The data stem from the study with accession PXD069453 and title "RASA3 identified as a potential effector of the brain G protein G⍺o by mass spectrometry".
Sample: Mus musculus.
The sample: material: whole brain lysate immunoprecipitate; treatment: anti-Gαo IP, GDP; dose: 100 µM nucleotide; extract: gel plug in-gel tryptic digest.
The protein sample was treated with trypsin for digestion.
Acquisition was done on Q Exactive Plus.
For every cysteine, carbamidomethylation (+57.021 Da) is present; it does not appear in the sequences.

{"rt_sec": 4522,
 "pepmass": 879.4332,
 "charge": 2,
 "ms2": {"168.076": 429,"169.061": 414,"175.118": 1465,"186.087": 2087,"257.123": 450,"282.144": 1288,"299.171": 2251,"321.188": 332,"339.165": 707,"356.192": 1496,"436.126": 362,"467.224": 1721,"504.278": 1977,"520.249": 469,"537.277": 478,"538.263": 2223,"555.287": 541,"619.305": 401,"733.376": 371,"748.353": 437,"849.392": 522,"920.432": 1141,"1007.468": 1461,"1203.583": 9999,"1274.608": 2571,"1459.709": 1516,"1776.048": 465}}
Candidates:
1. QGIGQAPVSATEDSEIR (firm)
Chemical formula: C72H120N22O29; Monoisotopic mass: 1756.8592 Da; Mass error: -4.2 ppm; Bond coverage: 12 of 16; Organism: Mus musculus; Stretches of unproven order: Q1-G2, P7-V8, S14-I16
Assignments: [(175.118, "y(1)"), (504.278, "y(4)"), (619.305, "y(5)"), (748.353, "y(6)"), (849.392, "y(7)"), (920.432, "y(8)"), (1007.468, "y(9)"), (1203.583, "y(11)"), (1274.608, "y(12)"), (1459.709, "y(14)"), (186.087, "b(2)"), (299.171, "b(3)"), (356.192, "b(4)"), (555.287, "b(6)"), (168.076, "b(2)-H2O"), (169.061, "b(2)-NH3"), (282.144, "b(3)-NH3"), (339.165, "b(4)-NH3"), (467.224, "b(5)-NH3"), (537.277, "b(6)-H2O"), (538.263, "b(6)-NH3"), (257.123, "int GQA")]